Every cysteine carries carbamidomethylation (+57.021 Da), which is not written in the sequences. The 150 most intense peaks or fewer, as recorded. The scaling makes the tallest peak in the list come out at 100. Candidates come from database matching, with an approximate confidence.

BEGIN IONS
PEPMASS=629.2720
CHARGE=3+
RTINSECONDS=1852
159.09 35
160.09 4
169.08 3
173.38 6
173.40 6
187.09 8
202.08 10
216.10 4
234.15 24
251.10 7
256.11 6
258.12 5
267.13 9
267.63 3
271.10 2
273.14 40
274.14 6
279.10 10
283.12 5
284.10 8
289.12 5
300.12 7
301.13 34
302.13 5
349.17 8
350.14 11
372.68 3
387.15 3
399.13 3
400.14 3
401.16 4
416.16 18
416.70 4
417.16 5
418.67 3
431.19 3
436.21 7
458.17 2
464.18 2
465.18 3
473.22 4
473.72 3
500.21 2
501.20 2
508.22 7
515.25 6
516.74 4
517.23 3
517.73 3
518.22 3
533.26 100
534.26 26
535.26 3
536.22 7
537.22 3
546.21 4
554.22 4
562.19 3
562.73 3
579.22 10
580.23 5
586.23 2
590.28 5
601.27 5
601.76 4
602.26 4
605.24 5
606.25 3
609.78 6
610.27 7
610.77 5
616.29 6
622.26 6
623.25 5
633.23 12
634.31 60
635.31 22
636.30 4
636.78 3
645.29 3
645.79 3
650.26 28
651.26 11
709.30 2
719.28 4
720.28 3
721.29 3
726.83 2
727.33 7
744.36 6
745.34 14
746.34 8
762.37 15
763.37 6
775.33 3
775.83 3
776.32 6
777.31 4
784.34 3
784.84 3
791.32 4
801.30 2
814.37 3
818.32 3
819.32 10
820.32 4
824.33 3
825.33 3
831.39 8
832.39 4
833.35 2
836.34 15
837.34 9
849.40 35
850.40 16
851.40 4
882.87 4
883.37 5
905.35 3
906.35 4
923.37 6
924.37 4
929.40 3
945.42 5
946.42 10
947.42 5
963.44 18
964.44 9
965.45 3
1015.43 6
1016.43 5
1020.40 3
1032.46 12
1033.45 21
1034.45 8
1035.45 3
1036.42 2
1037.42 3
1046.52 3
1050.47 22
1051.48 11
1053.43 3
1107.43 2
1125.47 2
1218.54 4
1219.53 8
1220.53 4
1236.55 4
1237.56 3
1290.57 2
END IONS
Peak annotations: 159.09 Imm-W, 160.09 Imm-W 13C, 202.08 internal SN, 216.10 internal SQ, 234.15 y2, 251.10 internal DY-28, 258.12 y5-18^2, 267.13 y5^2, 267.63 y5^2 13C, 271.10 internal SNS-18, 273.14 a2, 274.14 a2 13C, 279.10 internal DY, 283.12 b2-18, 284.10 b2-17, 289.12 internal SNS, 300.12 internal PSD, 301.13 b2, 302.13 b2 13C, 349.17 y3, 350.14 internal DYA, 372.68 y7-18^2, 387.15 internal PSDS, 399.13 b3-17, 416.16 b3, 417.16 b3 13C, 431.19 internal NSQT, 436.21 y4, 465.18 internal WDY, 473.22 y9-18^2, 473.72 y9-18^2 13C, 508.22 internal YAWS, 515.25 y5-18, 516.74 y10-18^2, 517.23 y10-18^2 13C, 517.73 y10-18^2 13C2, 533.26 y5, 534.26 y5 13C, 535.26 y5 13C2, 536.22 internal WDYA, 537.22 internal WDYA 13C, 562.19 b4-17, 579.22 b4, 580.23 b4 13C, 609.78 y11-18^2, 610.27 y11-17^2, 610.77 y11-17^2 13C, 616.29 y6-18, 622.26 a5, 633.23 b5-17, 634.31 y6, 635.31 y6 13C, 645.29 y12-18^2, 645.79 y12-17^2, 650.26 b5, 651.26 b5 13C, 726.83 y13-18^2, 744.36 y7-18, 745.34 y7-17, 762.37 y7, 763.37 y7 13C, 784.34 y14-18^2, 784.84 y14-18^2 13C, 818.32 b6-18, 819.32 b6-17, 820.32 b6-17 13C, 831.39 y8-18, 832.39 y8-18 13C, 836.34 b6, 837.34 b6 13C, 849.40 y8, 850.40 y8 13C, 851.40 y8 13C2, 905.35 b7-18, 923.37 b7, 924.37 b7 13C, 945.42 y9-18, 946.42 y9-17, 947.42 y9-17 13C, 963.44 y9, 964.44 y9 13C, 965.45 y9 13C2, 1020.40 b8-17, 1032.46 y10-18, 1033.45 y10-17, 1034.45 y10-17 13C, 1035.45 y10-17 13C2, 1037.42 b8, 1050.47 y10, 1051.48 y10 13C, 1107.43 b9-17, 1218.54 y11-18, 1219.53 y11-17, 1220.53 y11-17 13C, 1236.55 y11, 1237.56 y11 13C, 1290.57 y12-17
Interpretation: NWDYAWSNSQTPSDSK [very high]
Mods: none
Calculated monoisotopic mass: 1884.7915 Da
Mass error: +1.4 ppm
Protein's organism: Ferrimicrobium acidiphilum

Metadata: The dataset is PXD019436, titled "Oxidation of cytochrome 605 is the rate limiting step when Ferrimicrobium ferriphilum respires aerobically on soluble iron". Species: Ferrimicrobium acidiphilum DSM 19497. The study asks which respiratory proteins let the acidophilic actinobacterium Ferrimicrobium acidiphilum oxidise extracellular ferrous iron, combining in situ absorbance kinetics on intact cells with genomic and proteomic analysis. For the proteome, a single cell pellet was digested and fractionated offline into 12 fractions, each analysed by LC-MS/MS. Sample details: run type: fraction series; strain: DSM 19497; material: cells; fraction: basic reverse phase fraction 08. The digestion used trypsin. Recorded with HCD fragmentation (instrument: Orbitrap Fusion).